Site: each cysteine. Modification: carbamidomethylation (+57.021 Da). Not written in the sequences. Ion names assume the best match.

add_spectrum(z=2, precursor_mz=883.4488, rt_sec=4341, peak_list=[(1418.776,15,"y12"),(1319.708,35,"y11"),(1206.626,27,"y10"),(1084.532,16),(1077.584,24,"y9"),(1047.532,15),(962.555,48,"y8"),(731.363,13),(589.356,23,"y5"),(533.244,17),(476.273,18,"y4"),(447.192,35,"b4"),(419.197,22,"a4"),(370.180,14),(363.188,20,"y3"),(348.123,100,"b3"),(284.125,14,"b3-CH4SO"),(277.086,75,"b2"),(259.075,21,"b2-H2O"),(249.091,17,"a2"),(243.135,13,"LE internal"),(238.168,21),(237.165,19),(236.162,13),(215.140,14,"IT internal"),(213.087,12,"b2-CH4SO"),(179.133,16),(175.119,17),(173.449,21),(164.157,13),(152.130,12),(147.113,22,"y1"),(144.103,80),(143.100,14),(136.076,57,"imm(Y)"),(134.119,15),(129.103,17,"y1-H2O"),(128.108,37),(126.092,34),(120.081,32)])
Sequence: M(+15.99)EAVLEDPYILITDK
ID confidence: firm
Modified residues: oxidation on M1; Formula: C79H128N16O27S; Monoisotopic mass: 1764.8856 Da; Share of listed intensity explained: 60%; Backbone bonds with an ion: 10 of 14; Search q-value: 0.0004; Observed mass: 1764.883 Da; Stretches of unproven order: M1-E2, P8-I10, T13-D14

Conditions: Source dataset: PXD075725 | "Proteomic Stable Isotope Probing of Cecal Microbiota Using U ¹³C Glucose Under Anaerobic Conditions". The sample: organism: mouse cecal microbiota; treatment: 100% U-13C glucose labelling; medium: deoxygenated M9 medium with 0.3 g/L sodium thioglycolate; setting: anaerobic incubation. Proteolysis: trypsin. Instrument used: Orbitrap Fusion Lumos. Fragmentation used: HCD.